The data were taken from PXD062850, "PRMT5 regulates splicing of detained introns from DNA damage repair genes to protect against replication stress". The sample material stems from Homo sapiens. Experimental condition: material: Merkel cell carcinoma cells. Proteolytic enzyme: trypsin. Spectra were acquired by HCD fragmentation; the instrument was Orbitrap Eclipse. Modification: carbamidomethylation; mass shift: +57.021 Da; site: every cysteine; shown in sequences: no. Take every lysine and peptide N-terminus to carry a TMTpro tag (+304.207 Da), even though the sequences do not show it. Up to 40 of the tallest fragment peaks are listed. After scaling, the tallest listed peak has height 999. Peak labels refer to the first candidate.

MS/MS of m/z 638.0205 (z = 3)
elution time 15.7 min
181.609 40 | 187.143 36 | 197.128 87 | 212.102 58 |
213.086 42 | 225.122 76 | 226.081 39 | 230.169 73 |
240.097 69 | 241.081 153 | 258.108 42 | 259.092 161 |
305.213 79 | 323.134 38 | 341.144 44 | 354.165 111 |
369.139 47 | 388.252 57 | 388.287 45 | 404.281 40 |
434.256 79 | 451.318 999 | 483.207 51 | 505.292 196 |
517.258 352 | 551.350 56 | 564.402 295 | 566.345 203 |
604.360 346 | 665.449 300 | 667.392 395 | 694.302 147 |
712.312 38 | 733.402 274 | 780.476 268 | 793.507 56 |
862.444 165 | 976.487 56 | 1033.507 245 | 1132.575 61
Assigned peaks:
ion	m/z
y1	451.32
y2	566.35
y3	667.39
y4	780.48
b1	434.26
b2	505.29
b3	604.36
b4	733.40
b5	862.44
b6	976.49
b7	1033.51
b8	1132.58
EE-H2O internal	241.08
EE internal	259.09
whole tag	305.21
Putative peptide: EAVEENGVITDK
Match probability: 0.99
Competing matches: none found
PTMs: only the fixed ones | Error: -2.6 ppm | Intensity explained: 62% | Precursor neutral mass: 1911.040 Da | Order not fixed by the main ion series: none